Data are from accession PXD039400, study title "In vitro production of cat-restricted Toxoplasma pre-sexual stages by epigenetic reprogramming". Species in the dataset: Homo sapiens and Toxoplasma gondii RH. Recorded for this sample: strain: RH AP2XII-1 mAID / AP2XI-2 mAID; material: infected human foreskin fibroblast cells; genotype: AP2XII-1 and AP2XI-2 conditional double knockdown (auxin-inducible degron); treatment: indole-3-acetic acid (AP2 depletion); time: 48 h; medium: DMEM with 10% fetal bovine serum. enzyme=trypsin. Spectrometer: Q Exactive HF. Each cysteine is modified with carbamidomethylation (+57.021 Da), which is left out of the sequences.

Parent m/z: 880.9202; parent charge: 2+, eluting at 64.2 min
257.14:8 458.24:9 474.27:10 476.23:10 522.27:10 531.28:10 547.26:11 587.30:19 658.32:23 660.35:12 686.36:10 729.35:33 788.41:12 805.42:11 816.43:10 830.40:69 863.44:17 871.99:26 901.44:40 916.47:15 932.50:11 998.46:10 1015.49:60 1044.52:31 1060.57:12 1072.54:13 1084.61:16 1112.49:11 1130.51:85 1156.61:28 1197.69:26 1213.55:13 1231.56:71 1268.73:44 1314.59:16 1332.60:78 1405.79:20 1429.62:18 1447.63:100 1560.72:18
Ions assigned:
  1447.63 y14
  1130.51 y11
  1332.60 y13
  1231.56 y12
  830.40 y8
  1015.49 y10
  901.44 y9
  729.35 y7
  658.32 y6
  1429.62 y14-18
  1560.72 y15
  1314.59 y13-18
  1213.55 y12-18
  1112.49 y11-18
  998.46 y10-17
  458.24 y4
Likeliest peptide: SLLDTTDNATAAEEGPR
How sure: confident
Mods: none
Elemental formula: C71H117N21O31
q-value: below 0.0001
Protein match: nicotinamidase (BN1205_088760, B9QPH4)
Protein positions: 222-238
Taxon: Toxoplasma gondii
Residues the ladder does not order: S1-L2, A12-E13, E14-R17
Likely also present: QQVHALQQQLLQAQK, 2+, precursor 881.00. Ions: y4 474.27, y9 1084.61, y11 1268.73, y12 1405.79